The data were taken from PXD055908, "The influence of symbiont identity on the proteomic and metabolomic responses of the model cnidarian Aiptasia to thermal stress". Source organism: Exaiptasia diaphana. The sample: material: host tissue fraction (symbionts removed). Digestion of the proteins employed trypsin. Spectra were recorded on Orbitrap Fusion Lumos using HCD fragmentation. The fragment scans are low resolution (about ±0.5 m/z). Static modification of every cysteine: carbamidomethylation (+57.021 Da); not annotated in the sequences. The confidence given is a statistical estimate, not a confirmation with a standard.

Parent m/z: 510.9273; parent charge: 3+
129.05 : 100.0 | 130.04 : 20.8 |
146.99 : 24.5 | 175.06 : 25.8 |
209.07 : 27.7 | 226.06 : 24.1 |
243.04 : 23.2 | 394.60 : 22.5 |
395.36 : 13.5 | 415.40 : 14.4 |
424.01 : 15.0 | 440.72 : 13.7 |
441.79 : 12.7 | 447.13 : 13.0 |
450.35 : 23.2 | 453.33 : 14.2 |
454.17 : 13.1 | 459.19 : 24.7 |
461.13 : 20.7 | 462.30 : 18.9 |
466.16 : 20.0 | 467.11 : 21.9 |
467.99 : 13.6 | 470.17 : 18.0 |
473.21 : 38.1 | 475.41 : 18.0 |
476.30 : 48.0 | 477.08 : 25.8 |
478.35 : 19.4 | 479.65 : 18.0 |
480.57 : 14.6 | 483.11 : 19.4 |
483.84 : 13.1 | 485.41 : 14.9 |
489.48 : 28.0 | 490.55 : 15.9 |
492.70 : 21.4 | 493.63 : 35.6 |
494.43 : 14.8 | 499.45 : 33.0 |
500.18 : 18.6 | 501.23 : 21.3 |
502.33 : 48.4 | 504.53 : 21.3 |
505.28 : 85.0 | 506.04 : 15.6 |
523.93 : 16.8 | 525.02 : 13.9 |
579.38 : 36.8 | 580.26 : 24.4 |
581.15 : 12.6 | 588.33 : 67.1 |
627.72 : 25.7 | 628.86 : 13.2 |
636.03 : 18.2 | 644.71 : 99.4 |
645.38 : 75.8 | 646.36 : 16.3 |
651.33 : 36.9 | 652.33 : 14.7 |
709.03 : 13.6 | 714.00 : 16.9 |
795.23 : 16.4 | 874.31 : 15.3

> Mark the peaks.
y1 (175.06) | y3 (466.16) | y5 (651.33) | y6^2 (394.60) | y7^2 (459.19) | y8^2 (523.93) | y9^2 (588.33) | y10^2 (644.71) | y11^2 (709.03) | y11^3 (473.21) | b4 (485.41) | b7^2 (440.72) | b8^2 (476.30) | b2-17 (226.06) | b2 or b4^2 (243.04) | precursor-18^3 (505.28) | y5 13C (652.33)

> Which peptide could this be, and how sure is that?
NKLEEEHANYKR (almost certain)

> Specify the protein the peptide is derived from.
Rootletin-like coiled-coil domain-containing protein (A0A913X998), residues 167 to 178.

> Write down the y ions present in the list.
y1, y3, y5, y6, y7, y8, y9, y10 and y11.

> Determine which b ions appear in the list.
b4, b7 and b8.